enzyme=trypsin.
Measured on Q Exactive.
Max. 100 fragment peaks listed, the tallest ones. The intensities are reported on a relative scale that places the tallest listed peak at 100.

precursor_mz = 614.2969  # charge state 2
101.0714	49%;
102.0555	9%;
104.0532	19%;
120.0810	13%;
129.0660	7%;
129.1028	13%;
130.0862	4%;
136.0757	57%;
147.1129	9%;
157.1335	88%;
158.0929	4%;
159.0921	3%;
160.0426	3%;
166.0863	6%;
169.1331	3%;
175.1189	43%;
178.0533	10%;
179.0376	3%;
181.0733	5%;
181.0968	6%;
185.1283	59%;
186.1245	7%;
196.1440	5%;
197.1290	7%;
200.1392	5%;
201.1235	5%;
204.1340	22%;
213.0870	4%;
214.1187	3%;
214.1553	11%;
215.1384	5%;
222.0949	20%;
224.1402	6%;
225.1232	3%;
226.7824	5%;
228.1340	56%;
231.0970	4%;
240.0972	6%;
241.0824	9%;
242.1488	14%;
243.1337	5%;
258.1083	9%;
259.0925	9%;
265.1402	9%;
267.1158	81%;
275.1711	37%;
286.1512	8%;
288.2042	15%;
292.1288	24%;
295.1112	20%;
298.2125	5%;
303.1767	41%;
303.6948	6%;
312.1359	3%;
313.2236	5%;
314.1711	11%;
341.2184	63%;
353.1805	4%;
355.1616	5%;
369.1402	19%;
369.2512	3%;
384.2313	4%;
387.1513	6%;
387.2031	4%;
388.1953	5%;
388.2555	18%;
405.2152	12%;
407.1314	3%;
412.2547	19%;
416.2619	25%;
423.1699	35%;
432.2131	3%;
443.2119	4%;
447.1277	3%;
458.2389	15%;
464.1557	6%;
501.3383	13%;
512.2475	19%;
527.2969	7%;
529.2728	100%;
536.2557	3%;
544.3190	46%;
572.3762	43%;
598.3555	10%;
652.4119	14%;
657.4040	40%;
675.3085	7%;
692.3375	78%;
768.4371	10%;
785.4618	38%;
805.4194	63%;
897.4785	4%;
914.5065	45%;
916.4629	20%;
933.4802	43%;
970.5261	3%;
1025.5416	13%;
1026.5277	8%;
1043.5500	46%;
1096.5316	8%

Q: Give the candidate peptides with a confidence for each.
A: {"MYQLYPEQR": 0.99}

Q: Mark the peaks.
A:
Imm-Q 101.07
Imm-E 102.06
Imm-M 104.05
Imm-Y 136.08
y1-17 158.09
y1 175.12
y4(2+) 265.14
a2 267.12
y2-17 286.15
b2 295.11
y2 303.18
PEQ internal 355.16
YQL internal 405.22
b3 423.17
y7-18(2+) 458.24
y4-17 512.25
y4 529.27
b4 536.26
y5-17 675.31
y5 692.34
y6 805.42
y7 933.48

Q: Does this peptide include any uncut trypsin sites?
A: Zero.

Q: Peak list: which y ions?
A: y1, y2, y4, y5, y6 and y7.

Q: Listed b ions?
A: b2, b3 and b4.